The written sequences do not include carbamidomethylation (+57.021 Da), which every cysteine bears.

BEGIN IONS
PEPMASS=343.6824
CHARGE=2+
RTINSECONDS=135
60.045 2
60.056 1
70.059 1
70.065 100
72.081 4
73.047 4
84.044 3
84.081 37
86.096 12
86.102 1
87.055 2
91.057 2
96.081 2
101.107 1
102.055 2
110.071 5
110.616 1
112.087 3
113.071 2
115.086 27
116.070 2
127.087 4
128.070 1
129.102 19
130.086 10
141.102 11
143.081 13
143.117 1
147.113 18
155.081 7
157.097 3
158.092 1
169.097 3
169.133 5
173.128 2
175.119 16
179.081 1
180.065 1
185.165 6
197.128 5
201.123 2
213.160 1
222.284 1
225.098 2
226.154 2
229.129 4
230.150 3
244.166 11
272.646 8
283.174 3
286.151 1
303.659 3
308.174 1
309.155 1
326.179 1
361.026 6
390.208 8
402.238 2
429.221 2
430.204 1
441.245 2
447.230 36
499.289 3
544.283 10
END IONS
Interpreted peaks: y1 (175.119) | y3 (390.208) | y4 (447.230) | y5 (544.283) | y5++ (272.646) | b2 (143.081) | y1-NH3 (158.092) | y2-NH3 (286.151) | y4-H2O (429.221) | y4-NH3 (430.204) | a2 (115.086) | internal-PG-CO (127.087) | internal-AP-CO (141.102) | internal-PG (155.081) | internal-AP (169.097) | immonium S (60.045) | immonium P (70.065) | immonium Q-NH3 (84.044) | immonium R-NH3 (112.087)
Ranked matches:
1. AAPGSQR, probability 0.90
Formula: C27H47N11O10; Monoisotopic mass: 685.3507 Da; Mass error: -0.7 ppm; Explained intensity: 56%; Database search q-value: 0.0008; Precursor neutral mass: 685.350 Da; Residues whose order the peaks leave open: S5-Q6

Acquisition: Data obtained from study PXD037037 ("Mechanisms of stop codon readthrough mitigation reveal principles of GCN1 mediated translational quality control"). Species in the dataset: Caenorhabditis elegans and Homo sapiens. Proteolytic enzyme: trypsin. Acquired on Q Exactive HF with HCD.